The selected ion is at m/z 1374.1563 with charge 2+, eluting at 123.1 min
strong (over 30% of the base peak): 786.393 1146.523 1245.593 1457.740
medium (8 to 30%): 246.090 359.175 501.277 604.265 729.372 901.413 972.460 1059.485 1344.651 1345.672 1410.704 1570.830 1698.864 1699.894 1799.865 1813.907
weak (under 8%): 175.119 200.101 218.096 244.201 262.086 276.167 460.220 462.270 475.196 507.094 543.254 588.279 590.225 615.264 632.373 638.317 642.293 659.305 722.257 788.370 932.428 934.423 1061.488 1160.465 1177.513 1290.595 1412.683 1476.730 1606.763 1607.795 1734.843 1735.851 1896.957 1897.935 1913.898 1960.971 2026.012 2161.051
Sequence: NMITGAAQM(+15.99)DGAILVVSSADGPMPQTR
Match confidence: firm
Modified residues: oxidation on M9
Molecular formula: C113H191N33O40S3
Theoretical neutral mass: 2746.3088 Da
Mass error: -3.9 ppm
Explained intensity: 76%
Backbone bonds with an ion: 20 of 26
Observed mass: 2746.298 Da
Peak annotations: y1+ = 175.119; y2+ = 276.167; y4+ = 501.277; y6+ = 729.372; y7+ = 786.393; y8+ = 901.413; y9+ = 972.460; y10+ = 1059.485; y11+ = 1146.523; y12+ = 1245.593; y13+ = 1344.651; y14+ = 1457.740; y15+ = 1570.830; y17+ = 1698.864; y18+ = 1813.907; y19+ = 1960.971; b2+ = 246.090; b3+ = 359.175; b4+ = 460.220; b6+ = 588.279; b9+ = 934.423; b12+ = 1177.513; b13+ = 1290.595; y19-CH4SO+ = 1896.957; b7-NH3+ = 642.293; b12-NH3+ = 1160.465; b20-CH4SO+ = 1897.935; a2+ = 218.096; internal AQ = 200.101

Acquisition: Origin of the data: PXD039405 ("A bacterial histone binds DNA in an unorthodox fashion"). Sample conditions: organism: Bdellovibrio bacteriovorus; material: cells; extract: whole cell extract; method: Q Exactive, HCD, 120 min gradient. For digestion, trypsin was used. Fragmentation | HCD.